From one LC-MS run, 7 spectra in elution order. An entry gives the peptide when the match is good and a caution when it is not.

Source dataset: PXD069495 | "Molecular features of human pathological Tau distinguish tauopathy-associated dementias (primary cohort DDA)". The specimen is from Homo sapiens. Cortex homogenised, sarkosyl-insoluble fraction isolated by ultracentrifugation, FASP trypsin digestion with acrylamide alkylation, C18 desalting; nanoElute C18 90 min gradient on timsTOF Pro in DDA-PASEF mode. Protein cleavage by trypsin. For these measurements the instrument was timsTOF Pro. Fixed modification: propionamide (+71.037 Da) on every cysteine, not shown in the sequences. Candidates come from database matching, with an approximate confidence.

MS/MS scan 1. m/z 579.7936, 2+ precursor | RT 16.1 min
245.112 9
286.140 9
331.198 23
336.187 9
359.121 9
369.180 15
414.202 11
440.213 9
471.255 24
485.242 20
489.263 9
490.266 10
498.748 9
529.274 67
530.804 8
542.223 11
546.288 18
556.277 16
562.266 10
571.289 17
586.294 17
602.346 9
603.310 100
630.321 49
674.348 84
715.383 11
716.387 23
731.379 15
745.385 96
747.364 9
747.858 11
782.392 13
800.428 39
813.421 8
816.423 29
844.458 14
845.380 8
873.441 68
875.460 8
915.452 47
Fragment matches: nothing assigned
Suggested sequence: no reliable match

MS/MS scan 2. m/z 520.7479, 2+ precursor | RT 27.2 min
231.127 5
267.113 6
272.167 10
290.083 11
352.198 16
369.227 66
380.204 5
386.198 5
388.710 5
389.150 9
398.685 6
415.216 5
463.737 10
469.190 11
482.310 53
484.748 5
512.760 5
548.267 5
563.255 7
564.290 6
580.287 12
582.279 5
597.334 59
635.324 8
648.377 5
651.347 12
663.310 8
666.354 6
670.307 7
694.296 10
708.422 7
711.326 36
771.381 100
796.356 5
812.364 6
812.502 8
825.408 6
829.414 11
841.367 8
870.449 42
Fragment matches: nothing assigned
Suggested sequence: no peptide assigned

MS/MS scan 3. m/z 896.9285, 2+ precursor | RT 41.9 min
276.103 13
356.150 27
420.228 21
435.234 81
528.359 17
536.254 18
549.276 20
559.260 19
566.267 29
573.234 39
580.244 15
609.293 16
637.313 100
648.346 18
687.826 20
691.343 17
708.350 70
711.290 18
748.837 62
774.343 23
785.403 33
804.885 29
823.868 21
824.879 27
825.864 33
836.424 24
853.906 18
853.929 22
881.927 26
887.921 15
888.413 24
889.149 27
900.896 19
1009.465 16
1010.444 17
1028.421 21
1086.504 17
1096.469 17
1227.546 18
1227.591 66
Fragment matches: nothing assigned
Suggested sequence: unknown

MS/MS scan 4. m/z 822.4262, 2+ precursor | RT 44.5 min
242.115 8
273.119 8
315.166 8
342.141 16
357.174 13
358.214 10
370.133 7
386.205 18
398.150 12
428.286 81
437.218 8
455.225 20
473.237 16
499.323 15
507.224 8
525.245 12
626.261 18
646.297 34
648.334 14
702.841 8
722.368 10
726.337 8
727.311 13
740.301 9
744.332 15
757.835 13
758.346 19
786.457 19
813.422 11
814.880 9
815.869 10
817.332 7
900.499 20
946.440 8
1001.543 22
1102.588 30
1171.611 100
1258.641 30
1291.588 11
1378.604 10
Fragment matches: nothing assigned
Suggested sequence: not identified

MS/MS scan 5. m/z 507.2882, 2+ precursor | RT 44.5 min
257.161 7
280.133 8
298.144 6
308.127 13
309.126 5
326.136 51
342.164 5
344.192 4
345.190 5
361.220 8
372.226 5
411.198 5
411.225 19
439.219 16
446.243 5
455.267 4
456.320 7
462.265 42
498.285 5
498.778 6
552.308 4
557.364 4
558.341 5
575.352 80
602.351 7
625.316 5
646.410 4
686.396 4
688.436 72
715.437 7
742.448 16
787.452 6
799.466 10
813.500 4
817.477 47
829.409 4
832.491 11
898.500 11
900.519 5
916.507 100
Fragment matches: nothing assigned
Suggested sequence: no confident match

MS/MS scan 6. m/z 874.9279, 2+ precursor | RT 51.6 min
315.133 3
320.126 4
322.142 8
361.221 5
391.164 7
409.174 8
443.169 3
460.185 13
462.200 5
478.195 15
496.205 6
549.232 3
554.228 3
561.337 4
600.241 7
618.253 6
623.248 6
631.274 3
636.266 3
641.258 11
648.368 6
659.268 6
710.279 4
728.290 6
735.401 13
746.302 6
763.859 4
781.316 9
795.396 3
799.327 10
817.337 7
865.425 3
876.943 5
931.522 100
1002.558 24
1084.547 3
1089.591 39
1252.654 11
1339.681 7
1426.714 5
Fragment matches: nothing assigned
Suggested sequence: unassigned
A peptide near this m/z would explain some peaks: SAYSSYSAPVSSSLSVR, 2+, precursor 874.43. Ions: b3 (322.142), y3 (361.221), b4 (409.174), b5 (496.205), y5 (561.337), y6 (648.368), b6 (659.268), y7 (735.401), b7 (746.302), b8 (817.337), y9 (931.522), y10 (1002.558), y11 (1089.591), y12 (1252.654), y13 (1339.681), y14 (1426.714)

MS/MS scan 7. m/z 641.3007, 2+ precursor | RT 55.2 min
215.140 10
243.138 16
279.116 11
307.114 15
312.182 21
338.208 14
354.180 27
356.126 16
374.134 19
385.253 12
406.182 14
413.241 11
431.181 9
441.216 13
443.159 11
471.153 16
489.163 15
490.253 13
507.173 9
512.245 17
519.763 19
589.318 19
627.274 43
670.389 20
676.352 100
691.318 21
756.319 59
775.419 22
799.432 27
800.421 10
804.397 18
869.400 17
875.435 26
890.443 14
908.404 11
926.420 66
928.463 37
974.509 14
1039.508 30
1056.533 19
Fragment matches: nothing assigned
Suggested sequence: no peptide assigned
A peptide near this m/z would explain some peaks: ELLGLEDASPTH, 2+, precursor 641.32. Ions: y3 (354.180), b4 (413.241), y5 (512.245), y6 (627.274), y7 (756.319), y8 (869.400), y9 (926.420), b9 (928.463), y10 (1039.508)